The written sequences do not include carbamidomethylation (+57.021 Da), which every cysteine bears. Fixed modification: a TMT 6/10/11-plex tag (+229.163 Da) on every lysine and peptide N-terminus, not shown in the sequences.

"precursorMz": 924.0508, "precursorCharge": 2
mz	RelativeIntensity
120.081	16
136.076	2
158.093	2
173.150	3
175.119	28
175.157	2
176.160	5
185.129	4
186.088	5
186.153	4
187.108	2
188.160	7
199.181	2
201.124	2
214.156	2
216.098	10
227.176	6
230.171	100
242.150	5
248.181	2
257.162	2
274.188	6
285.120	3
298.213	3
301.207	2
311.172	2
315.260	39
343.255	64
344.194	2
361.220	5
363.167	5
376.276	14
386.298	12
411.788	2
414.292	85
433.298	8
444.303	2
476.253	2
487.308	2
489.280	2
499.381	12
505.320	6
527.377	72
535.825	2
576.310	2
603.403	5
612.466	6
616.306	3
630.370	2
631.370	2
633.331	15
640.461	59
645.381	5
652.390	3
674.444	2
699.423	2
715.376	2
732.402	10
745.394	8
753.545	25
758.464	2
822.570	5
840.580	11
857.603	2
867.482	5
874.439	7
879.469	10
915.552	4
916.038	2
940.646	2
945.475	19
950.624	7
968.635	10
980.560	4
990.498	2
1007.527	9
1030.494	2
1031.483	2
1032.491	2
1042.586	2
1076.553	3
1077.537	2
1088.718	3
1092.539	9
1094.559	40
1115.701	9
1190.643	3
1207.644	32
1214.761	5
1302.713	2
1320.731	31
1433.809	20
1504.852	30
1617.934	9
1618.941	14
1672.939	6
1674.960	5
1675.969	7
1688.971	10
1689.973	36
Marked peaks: 175.12 (y1), 274.19 (y2), 361.22 (y3), 489.28 (y4), 576.31 (y5), 633.33 (y6), 732.40 (y7), 879.47 (y8), 1007.53 (y9), 1094.56 (y10), 1207.64 (y11), 1320.73 (y12), 1433.81 (y13), 1504.85 (y14), 343.26 (b1), 414.29 (b2), 527.38 (b3), 640.46 (b4), 753.55 (b5), 840.58 (b6), 968.64 (b7), 1115.70 (b8), 158.09 (y1-NH3), 257.16 (y2-NH3), 344.19 (y3-NH3), 616.31 (y6-NH3), 715.38 (y7-NH3), 990.50 (y9-NH3), 1076.55 (y10-H2O), 1077.54 (y10-NH3), 1302.71 (y12-H2O), 822.57 (b6-H2O), 950.62 (b7-H2O), 315.26 (a1), 386.30 (a2), 499.38 (a3), 612.47 (a4), 940.65 (a7), 185.13 (int AL), 187.11 (int SV), 199.18 (int LL-CO), 201.12 (int LS), 216.10 (int SQ), 227.18 (int LL), 298.21 (int ALL), 363.17 (int SQF), 476.25 (int LSQF), 120.08 (immonium F), 230.17 (cleaved tag)
Assignment: LALLLSQFVGSQSVR 0.99
Chemical formula: C81[13C]4H144N21[15N]O23 | Calculated monoisotopic mass: 1846.0879 Da | Bond coverage: 14 of 14 | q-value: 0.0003 | Protein match: Nuclear pore complex protein Nup98-Nup96 (NUP98, P52948) | Residues: 1358-1372 | Organism: Homo sapiens

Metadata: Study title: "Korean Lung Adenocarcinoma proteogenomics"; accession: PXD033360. This sample is of Homo sapiens origin. Conditions of this sample: material: lung tissue; clinical group: never-smoker lung adenocarcinoma without EGFR or ALK alteration; extract: tryptic peptides, high-pH reversed-phase fraction, global proteome; fraction: 23. Peptides were produced with trypsin as the protease. The instrument was Q Exactive, and the fragmentation method was HCD.